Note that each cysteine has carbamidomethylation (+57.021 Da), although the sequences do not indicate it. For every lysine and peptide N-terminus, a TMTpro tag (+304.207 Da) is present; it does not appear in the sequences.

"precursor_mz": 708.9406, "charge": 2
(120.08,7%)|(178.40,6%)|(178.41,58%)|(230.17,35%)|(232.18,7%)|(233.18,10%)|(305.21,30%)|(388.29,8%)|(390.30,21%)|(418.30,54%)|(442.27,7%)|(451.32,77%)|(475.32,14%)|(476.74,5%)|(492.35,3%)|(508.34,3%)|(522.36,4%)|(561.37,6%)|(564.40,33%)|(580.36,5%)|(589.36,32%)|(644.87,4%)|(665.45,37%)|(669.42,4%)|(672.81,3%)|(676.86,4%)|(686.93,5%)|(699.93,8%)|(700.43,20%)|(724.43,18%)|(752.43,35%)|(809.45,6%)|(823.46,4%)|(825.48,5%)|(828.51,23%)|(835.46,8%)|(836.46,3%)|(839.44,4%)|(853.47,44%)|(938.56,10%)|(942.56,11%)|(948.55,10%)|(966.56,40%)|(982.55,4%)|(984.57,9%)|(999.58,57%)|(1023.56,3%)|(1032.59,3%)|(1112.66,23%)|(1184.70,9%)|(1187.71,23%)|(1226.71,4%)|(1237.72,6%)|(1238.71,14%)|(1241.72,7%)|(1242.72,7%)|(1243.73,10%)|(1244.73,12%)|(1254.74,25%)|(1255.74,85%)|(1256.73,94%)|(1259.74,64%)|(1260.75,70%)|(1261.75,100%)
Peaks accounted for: 451.32 [y1 +K], 564.40 [y2 +L], 665.45 [y3 +T], 828.51 [y4 +Y], 942.56 [y5 +N], 999.58 [y6 +G], 418.30 [b1 +L], 475.32 [b2 +G], 589.36 [b3 +N], 752.43 [b4 +Y], 853.47 [b5 +T], 966.56 [b6 +L], 982.55 [y6-NH3], 835.46 [b5-H2O], 948.55 [b6-H2O], 390.30 [a1], 561.37 [a3], 724.43 [a4], 825.48 [a5], 938.56 [a6], 699.93 [parent-H2O 2+], 700.43 [parent-NH3 2+], 305.21 [cleaved tag]
Peptide call: LGNYTLK 99%
Elemental formula: C53[13C]14H111N11[15N]4O17
Calculated monoisotopic mass: 1415.8633 Da
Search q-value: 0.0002
From protein: Structural maintenance of chromosomes flexible hinge domain-containing protein 1 (SMCHD1, A6NHR9)
Organism: Homo sapiens
Order not shown by the fragments: none

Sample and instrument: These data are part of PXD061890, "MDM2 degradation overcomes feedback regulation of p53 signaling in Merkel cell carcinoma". Material from Homo sapiens was analysed. For digestion, trypsin was used. MS/MS on Orbitrap Fusion Lumos, fragmentation by HCD.